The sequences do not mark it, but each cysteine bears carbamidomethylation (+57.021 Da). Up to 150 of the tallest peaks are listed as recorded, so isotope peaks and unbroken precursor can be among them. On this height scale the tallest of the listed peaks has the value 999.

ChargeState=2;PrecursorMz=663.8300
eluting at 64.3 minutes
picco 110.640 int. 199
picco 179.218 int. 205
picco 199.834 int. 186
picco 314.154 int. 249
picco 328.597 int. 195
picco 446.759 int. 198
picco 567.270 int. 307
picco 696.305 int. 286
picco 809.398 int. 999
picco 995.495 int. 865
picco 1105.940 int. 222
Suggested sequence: MSLSVLEGMGFR - 0.90
Mods: none
Molecular formula: C57H95N15O17S2
Error: -1.3 ppm
Backbone bonds with an ion: 4 of 11
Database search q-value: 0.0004
Protein: Trafficking protein particle complex subunit 6A (TRAPPC6A, O75865)
Location: 32-43
Protein's organism: Homo sapiens
Peak annotations:
  314.154 b3-H2O
  567.270 y5
  696.305 y6
  809.398 y7
  995.495 y9

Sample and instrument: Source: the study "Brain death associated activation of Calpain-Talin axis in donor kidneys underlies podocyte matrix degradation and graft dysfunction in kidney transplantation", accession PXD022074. The specimen is from Homo sapiens. Sample conditions: run type: fraction series; material: kidney cortex biopsy, pooled; fraction: gel slice 22. Enzyme: trypsin. Instrument: Q Exactive HF.